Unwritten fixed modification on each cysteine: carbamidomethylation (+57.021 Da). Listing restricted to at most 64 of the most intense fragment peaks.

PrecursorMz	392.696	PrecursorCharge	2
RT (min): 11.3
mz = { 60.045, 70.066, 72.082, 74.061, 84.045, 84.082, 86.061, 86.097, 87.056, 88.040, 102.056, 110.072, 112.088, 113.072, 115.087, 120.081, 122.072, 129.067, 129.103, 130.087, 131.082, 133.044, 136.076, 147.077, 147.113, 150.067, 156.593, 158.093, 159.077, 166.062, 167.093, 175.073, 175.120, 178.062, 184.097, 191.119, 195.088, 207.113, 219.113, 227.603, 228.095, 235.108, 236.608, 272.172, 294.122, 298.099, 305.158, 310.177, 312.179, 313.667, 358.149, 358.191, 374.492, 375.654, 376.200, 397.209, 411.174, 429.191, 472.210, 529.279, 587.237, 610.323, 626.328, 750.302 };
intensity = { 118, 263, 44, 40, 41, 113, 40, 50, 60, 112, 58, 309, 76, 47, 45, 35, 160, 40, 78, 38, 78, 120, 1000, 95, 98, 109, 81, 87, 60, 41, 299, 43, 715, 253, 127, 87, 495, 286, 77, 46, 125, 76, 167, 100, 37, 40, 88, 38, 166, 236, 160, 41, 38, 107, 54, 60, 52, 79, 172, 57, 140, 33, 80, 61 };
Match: SSNVSYK - 98%
Monoisotopic mass: 783.3763 Da
Protein match: Cation-independent mannose-6-phosphate receptor (IGF2R, P11717)
Residues: 2346-2352
Organism: Homo sapiens
Order taken from the database: N3-V4
Explained peaks: 136.076 [immonium Y], 60.045 [a(1)], 84.082 [immonium K-NH3], 147.113 [y(1)], 147.077 [a(2)], 129.103 [y(1)-H2O], 87.056 [immonium N], 397.209 [y(3)], 72.082 [immonium V], 175.073 [b(2)], 130.087 [y(1)-NH3], 310.177 [y(2)], 610.323 [y(5)]

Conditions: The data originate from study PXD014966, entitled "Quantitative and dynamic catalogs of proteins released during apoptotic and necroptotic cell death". The specimen is from Homo sapiens. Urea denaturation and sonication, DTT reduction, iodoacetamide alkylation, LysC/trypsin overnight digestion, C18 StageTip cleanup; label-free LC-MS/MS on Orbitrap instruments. Conditions of this sample: time: 7 h; method: label-free. Digestion: trypsin. Fragmentation technique: HCD.